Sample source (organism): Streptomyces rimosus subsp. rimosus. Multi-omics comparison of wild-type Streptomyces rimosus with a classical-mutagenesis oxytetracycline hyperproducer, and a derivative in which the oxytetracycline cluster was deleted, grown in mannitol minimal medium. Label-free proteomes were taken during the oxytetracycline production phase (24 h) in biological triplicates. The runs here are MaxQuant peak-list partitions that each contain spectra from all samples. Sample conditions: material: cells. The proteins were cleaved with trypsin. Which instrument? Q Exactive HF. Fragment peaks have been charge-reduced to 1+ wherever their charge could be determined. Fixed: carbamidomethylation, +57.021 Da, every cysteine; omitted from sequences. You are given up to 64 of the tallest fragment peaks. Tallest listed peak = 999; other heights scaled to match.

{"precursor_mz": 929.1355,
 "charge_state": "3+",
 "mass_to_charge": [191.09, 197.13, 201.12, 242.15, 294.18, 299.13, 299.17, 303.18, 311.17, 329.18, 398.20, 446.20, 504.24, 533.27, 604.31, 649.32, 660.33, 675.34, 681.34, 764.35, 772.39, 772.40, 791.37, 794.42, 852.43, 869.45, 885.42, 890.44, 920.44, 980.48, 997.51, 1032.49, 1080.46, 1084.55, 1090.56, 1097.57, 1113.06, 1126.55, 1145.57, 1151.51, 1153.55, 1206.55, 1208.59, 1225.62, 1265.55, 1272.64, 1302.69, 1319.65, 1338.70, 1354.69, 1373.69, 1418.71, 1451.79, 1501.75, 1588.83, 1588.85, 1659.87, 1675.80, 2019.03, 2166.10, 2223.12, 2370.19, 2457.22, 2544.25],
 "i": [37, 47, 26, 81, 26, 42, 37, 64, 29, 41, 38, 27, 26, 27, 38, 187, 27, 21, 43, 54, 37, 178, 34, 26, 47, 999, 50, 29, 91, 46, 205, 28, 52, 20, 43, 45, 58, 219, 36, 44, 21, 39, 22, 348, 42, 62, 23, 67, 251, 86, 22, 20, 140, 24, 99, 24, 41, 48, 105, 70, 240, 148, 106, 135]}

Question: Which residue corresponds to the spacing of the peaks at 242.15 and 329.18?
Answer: The difference is 87.03, which corresponds to serine (S), residue mass 87.03.

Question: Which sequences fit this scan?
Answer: AAVSSFGFSGTNAHLIVEQPPAATEQR
Probability correct: 0.99

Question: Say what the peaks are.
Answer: 242.15 = b3+, 303.18 = y2+, 311.17 = b4-H2O+, 329.18 = b4+, 398.20 = b5-H2O+, 533.27 = y4+, 604.31 = y5+, 675.34 = y6+, 772.39 = y7+, 852.43 = y8-NH3+, 869.45 = y8+, 980.48 = y9-NH3+, 997.51 = y9+, 1126.55 = y10+, 1208.59 = y11-NH3+, 1225.62 = y11+, 1272.64 = y24++, 1338.70 = y12+, 1451.79 = y13+, 1588.85 = y14+, 2019.03 = y19+, 2166.10 = y20+, 2223.12 = y21+, 2370.19 = y22+, 2457.22 = y23+, 2544.25 = y24+

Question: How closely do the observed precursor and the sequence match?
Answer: Calculated m/z: 929.1350; error: +0.6 ppm.

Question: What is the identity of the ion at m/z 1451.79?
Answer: That peak, m/z 1451.79, is y13+: the last 13 residues (LIVEQPPAATEQR), charge 1+.

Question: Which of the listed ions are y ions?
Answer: y2, y4, y5, y6, y7, y8, y9, y10, y11, y12, y13, y14, y19, y20, y21, y22, y23 and y24.

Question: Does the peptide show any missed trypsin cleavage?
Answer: Count: 0.